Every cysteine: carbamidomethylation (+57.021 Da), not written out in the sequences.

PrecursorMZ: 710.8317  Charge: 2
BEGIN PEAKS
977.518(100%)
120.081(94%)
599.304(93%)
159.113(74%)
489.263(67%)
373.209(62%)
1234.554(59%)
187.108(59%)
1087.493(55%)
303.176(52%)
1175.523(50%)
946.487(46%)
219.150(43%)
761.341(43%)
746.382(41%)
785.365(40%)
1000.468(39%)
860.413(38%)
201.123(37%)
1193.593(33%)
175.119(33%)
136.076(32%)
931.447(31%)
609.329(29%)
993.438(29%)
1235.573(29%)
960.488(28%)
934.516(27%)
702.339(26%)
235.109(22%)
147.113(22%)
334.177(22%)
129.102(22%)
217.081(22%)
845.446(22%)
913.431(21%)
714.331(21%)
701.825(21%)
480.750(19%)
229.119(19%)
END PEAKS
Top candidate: SVFSSQADPEPEK (prob. 0.99)
Calculated mass: 1419.6518 Da; Precursor mass error: -2.1 ppm; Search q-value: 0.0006; Precursor neutral mass: 1419.649 Da; Stretches of unproven order: S1-V2, P9-E10, P11-E12
Peak labels: y1 (147.113); y3 (373.209); y5 (599.304); y6 (714.331); y7 (785.365); y8 (913.431); y10 (1087.493); y11 (1234.554); b2 (187.108); b3 (334.177); y1-H2O (129.102); a2 (159.113); precursor-H2O++ (701.825); int(FS) (235.109); Imm-F (120.081)
Looks chimeric with: FVDEAVESSPGER (2+, m/z 711.33): y1 (175.119); y7 (761.341); y8 (860.413); y9 (931.447); y11 (1175.523)

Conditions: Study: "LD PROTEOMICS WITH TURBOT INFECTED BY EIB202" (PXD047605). Sampled organism(s): Scophthalmus maximus. Sample conditions: material: liver lipid droplets; time: 48 hours post-injection; treatment: PBS injection (control). enzyme=trypsin. Instrument and fragmentation method: Q Exactive HF, HCD.